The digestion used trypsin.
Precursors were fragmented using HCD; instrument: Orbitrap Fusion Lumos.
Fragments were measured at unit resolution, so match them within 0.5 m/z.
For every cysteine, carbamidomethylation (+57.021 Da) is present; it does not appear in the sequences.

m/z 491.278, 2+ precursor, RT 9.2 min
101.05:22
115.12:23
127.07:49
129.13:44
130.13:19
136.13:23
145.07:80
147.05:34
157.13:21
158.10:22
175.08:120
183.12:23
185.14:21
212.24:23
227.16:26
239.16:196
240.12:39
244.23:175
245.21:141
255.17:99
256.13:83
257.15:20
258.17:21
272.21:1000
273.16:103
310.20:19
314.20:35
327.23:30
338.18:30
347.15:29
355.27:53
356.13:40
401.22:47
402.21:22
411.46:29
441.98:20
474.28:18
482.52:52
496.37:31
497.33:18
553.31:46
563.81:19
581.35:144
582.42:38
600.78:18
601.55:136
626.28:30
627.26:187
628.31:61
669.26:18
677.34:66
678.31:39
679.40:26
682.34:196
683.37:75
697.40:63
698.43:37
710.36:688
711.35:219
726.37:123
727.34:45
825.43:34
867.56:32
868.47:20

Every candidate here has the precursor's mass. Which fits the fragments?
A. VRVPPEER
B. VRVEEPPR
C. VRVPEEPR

C, i.e. VRVPEEPR.

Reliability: 0.99
Assignments:
175.08  y(1)
272.21  y(2)
401.22  y(3)
627.26  y(5)
314.20  y(5)^2
726.37  y(6)
256.13  b(2)
355.27  b(3)
581.35  b(5)
710.36  b(6)
157.13  y(1)-H2O
158.10  y(1)-NH3
255.17  y(2)-NH3
239.16  b(2)-NH3
338.18  b(3)-NH3
327.23  a(3)
553.31  a(5)
682.34  a(6)
582.42  b(5) M+1
628.31  y(5) M+1
711.35  b(6) M+1
727.34  y(6) M+1